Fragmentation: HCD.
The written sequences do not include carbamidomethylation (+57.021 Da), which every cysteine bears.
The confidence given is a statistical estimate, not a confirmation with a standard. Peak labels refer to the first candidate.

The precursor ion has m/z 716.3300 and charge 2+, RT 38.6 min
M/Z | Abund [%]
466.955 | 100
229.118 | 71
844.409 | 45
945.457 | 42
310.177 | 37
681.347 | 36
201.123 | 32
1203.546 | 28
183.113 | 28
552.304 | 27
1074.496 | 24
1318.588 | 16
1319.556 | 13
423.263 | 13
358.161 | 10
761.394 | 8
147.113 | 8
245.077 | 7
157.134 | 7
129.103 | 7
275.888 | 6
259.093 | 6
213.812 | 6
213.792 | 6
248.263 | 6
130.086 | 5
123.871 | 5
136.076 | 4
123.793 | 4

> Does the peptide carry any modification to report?
Nope.

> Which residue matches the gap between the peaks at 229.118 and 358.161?
Here the gap is 129.043, a match for glutamate (E) with its residue mass of 129.043.

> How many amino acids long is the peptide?
A total of 11 residues.

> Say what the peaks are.
147.113: y1; 310.177: y2; 423.263: y3; 552.304: y4; 681.347: y5; 844.409: y6; 945.457: y7; 1074.496: y8; 1203.546: y9; 229.118: b2; 358.161: b3; 129.103: y1-H2O; 130.086: y1-NH3; 201.123: a2; 245.077: internal-DE; 259.093: internal-EE; 136.076: imm Y

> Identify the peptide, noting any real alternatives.
IDEETYEEIYK
Confidence: 0.99

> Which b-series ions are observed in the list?
b2 and b3.